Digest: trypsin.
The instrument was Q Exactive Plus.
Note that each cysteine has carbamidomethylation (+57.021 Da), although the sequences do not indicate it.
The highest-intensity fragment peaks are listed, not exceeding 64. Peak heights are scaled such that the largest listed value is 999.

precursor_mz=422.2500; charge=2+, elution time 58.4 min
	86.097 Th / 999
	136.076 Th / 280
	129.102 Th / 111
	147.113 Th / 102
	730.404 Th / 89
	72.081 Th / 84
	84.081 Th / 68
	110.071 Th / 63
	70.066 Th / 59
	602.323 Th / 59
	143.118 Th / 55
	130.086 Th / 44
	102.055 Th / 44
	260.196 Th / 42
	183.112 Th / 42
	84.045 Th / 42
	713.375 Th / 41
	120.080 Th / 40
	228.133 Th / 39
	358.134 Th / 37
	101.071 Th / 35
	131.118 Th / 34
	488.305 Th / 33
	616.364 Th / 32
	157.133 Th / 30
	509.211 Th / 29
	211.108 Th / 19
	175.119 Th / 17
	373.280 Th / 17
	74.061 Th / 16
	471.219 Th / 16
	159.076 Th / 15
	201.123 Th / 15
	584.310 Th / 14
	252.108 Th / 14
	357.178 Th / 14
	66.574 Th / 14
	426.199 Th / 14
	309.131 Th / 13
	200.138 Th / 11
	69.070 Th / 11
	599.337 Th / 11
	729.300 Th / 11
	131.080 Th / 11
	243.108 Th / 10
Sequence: INENILK (confidence 55%); else LNQDLLK (confidence 10%); else INQDLLK (confidence 10%); else another sequence or form (confidence 25%)
What each peak is under the best match: 84.045 Imm-E-H2O, 84.081 Imm-K-NH3, 86.097 Imm-L/I, 102.055 Imm-E, 129.102 y1-H2O, 130.086 y1-NH3, 147.113 y1, 200.138 a2, 211.108 b2-NH3, 228.133 b2, 260.196 y2, 357.178 b3, 358.134 NEN internal, 373.280 y3, 471.219 b4, 584.310 b5, 599.337 y5-NH3, 616.364 y5, 713.375 y6-NH3, 730.404 y6